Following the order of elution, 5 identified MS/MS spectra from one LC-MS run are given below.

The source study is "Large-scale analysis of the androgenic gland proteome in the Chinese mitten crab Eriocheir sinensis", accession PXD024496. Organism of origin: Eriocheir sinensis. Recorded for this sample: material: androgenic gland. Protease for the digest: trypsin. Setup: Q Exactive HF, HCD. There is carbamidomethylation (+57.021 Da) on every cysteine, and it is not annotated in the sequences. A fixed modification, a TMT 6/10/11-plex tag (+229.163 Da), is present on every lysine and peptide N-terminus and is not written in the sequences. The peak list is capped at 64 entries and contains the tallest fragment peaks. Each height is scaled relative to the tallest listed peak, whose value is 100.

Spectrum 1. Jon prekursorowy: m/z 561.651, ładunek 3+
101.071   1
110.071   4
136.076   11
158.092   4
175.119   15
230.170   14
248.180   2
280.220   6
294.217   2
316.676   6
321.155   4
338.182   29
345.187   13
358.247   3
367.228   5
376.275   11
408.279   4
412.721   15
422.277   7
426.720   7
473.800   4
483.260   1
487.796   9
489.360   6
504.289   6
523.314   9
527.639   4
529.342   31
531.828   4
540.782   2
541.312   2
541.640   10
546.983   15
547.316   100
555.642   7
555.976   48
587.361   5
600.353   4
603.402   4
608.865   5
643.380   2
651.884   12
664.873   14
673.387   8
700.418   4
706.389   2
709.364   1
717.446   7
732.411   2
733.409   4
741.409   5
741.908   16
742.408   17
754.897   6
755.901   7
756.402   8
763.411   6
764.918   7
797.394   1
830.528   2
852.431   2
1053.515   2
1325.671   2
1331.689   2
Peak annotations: 376.275 (y1+ +K) | 489.360 (y2+ +L) | 603.402 (y3+ +N) | 717.446 (y4+ +N) | 830.528 (y5+ +I) | 367.228 (b1+ +H) | 504.289 (b2+ +H) | 316.676 (b3++ +Q) | 345.187 (b4++ +G) | 852.431 (b5+ +Y) | 426.720 (b5++) | 483.260 (b6++ +I) | 700.418 (y4-NH3+) | 555.642 (precursor-NH3+++) | 101.071 (immonium Q) | 110.071 (immonium H) | 136.076 (immonium Y) | 230.170 (whole tag) | 555.976 (precursor-NH3+++ 13C)
Rank 1: HHQGYINNLK selected as M+1 (good); else HHQGYIN(deam)NLK (speculative)
Calculated monoisotopic mass: 1680.9466 Da | Share of listed intensity explained: 28% | Cleavages seen: 9 of 9 | Observed mass: 1681.931 Da (M+1 peak)

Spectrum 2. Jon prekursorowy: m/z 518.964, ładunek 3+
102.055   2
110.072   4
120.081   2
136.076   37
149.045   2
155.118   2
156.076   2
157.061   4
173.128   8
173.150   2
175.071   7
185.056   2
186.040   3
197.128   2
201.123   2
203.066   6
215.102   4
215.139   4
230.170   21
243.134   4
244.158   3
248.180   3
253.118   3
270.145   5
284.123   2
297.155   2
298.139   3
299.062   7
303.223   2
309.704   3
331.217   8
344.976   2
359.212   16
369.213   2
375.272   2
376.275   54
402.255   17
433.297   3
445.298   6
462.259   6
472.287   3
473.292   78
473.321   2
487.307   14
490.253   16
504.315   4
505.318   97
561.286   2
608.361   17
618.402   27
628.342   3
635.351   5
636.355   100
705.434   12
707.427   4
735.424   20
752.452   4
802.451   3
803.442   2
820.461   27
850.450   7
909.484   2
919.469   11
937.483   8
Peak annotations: 376.275 (y1+ +K) | 505.318 (y2+ +E) | 618.402 (y3+ +I) | 309.704 (y3++) | 705.434 (y4+ +S) | 820.461 (y5+ +N(deam)) | 331.217 (b1+ +T) | 402.255 (b2+ +A) | 473.292 (b3+ +A) | 636.355 (b4+ +Y) | 735.424 (b5+ +V) | 850.450 (b6+ +N(deam)) | 937.483 (b7+ +S) | 487.307 (y2-H2O+) | 244.158 (y2-H2O++) | 802.451 (y5-H2O+) | 803.442 (y5-NH3+) | 919.469 (b7-H2O+) | 303.223 (a1+) | 445.298 (a3+) | 608.361 (a4+) | 707.427 (a5+) | 909.484 (a7+) | 173.128 (int(SI-CO)) | 175.071 (int(N(deam)S-CO)) | 185.056 (int(N(deam)S-H2O)) | 201.123 (int(SI)) | 203.066 (int(N(deam)S)) | 215.102 (int(VN(deam))) | 215.139 (int(IE-CO)) | 243.134 (int(IE)) | 102.055 (immonium E) | 136.076 (immonium Y) | 230.170 (whole tag)
Rank 1: TAAYVN(deam)SIEK (firm)
Calculated monoisotopic mass: 1553.8707 Da | Share of listed intensity explained: 84% | Cleavages seen: 9 of 9 | Observed mass: 1553.870 Da

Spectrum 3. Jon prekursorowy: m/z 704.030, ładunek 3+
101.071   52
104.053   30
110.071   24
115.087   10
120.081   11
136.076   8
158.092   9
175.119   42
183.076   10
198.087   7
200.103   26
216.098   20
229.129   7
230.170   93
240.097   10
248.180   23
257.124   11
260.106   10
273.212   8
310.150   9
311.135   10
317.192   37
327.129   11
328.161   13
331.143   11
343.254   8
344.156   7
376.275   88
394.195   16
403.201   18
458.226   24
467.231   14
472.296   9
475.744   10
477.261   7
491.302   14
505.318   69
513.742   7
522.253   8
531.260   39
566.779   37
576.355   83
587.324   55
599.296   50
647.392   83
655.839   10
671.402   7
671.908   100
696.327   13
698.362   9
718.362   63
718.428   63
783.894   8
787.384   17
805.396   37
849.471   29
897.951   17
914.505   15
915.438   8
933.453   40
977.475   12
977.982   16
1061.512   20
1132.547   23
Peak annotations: 376.275 (y1+ +K) | 505.318 (y2+ +E) | 576.355 (y3+ +A) | 647.392 (y4+ +A) | 718.428 (y5+ +A) | 849.471 (y6+ +M) | 343.254 (b1+ +I) | 472.296 (b2+ +E) | 587.324 (b3+ +D) | 718.362 (b4+ +M) | 805.396 (b5+ +S) | 933.453 (b6+ +Q) | 1061.512 (b7+ +Q) | 1132.547 (b8+ +A) | 787.384 (b5-H2O+) | 915.438 (b6-H2O+) | 198.087 (int(SQ-H2O)) | 200.103 (int(QA)) | 216.098 (int(SQ)) | 229.129 (int(QQ-CO)) | 257.124 (int(QQ)) | 260.106 (int(QM)) | 328.161 (int(QQA)) | 331.143 (int(AQM)) | 344.156 (int(SQQ)) | 101.071 (immonium Q) | 104.053 (immonium M) | 230.170 (whole tag)
Rank 1: IEDMSQQAQMAAAEK selected as M+1 (firm)
Calculated monoisotopic mass: 2108.0648 Da | Share of listed intensity explained: 60% | Cleavages seen: 14 of 14 | Observed mass: 2109.068 Da (M+1 peak)

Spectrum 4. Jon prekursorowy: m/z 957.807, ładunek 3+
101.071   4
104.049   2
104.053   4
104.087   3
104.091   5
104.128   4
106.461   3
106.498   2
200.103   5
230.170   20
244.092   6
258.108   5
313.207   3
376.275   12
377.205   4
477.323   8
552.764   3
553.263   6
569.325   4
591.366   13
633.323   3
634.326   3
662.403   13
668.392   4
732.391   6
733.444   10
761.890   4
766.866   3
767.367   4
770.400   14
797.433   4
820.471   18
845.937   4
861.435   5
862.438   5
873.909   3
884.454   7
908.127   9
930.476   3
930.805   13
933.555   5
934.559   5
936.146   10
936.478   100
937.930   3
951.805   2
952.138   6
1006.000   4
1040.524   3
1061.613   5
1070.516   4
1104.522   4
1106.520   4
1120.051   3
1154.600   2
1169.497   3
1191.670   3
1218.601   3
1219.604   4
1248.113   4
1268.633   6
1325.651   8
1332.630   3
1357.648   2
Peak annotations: 376.275 (y1+ +K) | 477.323 (y2+ +T) | 591.366 (y3+ +N) | 662.403 (y4+ +A) | 733.444 (y5+ +A) | 820.471 (y6+ +S) | 933.555 (y7+ +L) | 1061.613 (y8+ +Q) | 770.400 (y12++) | 884.454 (y14++ +LD) | 1006.000 (y16++ +NE) | 1070.516 (y17++ +E) | 1120.051 (y18++ +V) | 1248.113 (y20++ +QQ) | 377.205 (b1+ +M(ox)) | 633.323 (b3+ +QQ) | 732.391 (b4+ +V) | 861.435 (b5+ +E) | 1104.522 (b7+ +NE) | 1332.630 (b9+ +LD) | 761.890 (y12-NH3++) | 569.325 (b3-CH4SO+) | 668.392 (b4-CH4SO+) | 797.433 (b5-CH4SO+) | 1040.524 (b7-CH4SO+) | 1268.633 (b9-CH4SO+) | 936.478 (precursor-CH4SO+++) | 951.805 (precursor-H2O+++) | 952.138 (precursor-NH3+++) | 101.071 (immonium Q) | 104.053 (immonium M) | 230.170 (whole tag) | 862.438 (b5+ 13C) | 934.559 (y7+ 13C)
Rank 1: M(ox)QQVENELDQAQEQLSAANTK with a sodium ion in place of a proton (+21.982 Da) (unlocalised) (good)
Observed mass: 2870.399 Da

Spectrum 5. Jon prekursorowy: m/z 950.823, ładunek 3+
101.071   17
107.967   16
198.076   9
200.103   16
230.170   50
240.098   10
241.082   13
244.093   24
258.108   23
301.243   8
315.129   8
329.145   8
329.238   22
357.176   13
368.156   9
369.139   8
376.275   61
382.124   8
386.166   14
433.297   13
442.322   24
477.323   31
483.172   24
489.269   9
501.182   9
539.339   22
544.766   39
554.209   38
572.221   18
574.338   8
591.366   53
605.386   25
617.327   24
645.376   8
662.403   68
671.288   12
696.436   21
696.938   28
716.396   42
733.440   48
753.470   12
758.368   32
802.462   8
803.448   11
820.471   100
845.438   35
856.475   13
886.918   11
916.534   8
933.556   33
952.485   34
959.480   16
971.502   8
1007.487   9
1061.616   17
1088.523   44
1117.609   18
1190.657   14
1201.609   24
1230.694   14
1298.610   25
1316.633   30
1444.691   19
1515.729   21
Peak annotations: 376.275 (y1+ +K) | 477.323 (y2+ +T) | 591.366 (y3+ +N) | 662.403 (y4+ +A) | 733.440 (y5+ +A) | 820.471 (y6+ +S) | 933.556 (y7+ +L) | 1061.616 (y8+ +Q) | 1190.657 (y9+ +E) | 574.338 (y3-NH3+) | 645.376 (y4-NH3+) | 802.462 (y6-H2O+) | 803.448 (y6-NH3+) | 916.534 (y7-NH3+) | 315.129 (int(DQA)) | 329.145 (int(AQE)) | 357.176 (int(QVE)) | 368.156 (int(QEQ-H2O)) | 386.166 (int(QEQ)) | 101.071 (immonium Q) | 230.170 (whole tag)
Rank 1: M(ox)QQVENELDQAQEQLSAANTK selected as M+1 (good)
Calculated monoisotopic mass: 2848.4278 Da | Share of listed intensity explained: 40% | Cleavages seen: 9 of 20 | Observed mass: 2849.447 Da (M+1 peak)